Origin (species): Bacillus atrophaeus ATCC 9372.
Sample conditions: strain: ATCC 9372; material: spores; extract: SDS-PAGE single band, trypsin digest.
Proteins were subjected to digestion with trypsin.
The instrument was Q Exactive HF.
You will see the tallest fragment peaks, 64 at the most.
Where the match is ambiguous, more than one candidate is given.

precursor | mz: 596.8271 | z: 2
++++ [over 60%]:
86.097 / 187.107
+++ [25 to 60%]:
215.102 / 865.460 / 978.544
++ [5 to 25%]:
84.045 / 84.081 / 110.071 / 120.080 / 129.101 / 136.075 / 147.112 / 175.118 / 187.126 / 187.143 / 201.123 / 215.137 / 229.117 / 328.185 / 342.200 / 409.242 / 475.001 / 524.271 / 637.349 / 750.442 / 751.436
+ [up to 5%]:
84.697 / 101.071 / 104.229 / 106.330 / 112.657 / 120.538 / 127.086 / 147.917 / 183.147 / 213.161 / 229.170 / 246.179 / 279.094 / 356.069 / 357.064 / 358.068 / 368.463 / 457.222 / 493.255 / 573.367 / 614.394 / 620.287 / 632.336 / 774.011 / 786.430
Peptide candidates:
1) DVLDLIDYVK 0.99
Modifications: none; Elemental formula: C55H89N11O18; Precursor error: +0.8 ppm; Explained intensity: 74%; Backbone bonds with an ion: 8 of 9; Protein match: UDP-N-acetylenolpyruvoylglucosamine reductase (murB, A0ABM5LWC3); Protein's organism: Bacillus atrophaeus; Precursor neutral mass: 1191.640 Da; Residues whose order the peaks leave open: D1-V2
Assignments:
84.081 imm(K-17)
86.097 imm(L/I)
129.101 y1-18
136.075 imm(Y)
147.112 y1
187.107 a2
201.123 int LD-28
213.161 int VL
215.102 b2
229.117 int LD
246.179 y2
279.094 int DY
328.185 b3
342.200 int LDL
409.242 y3
524.271 y4
637.349 y5
750.442 y6
865.460 y7
978.544 y8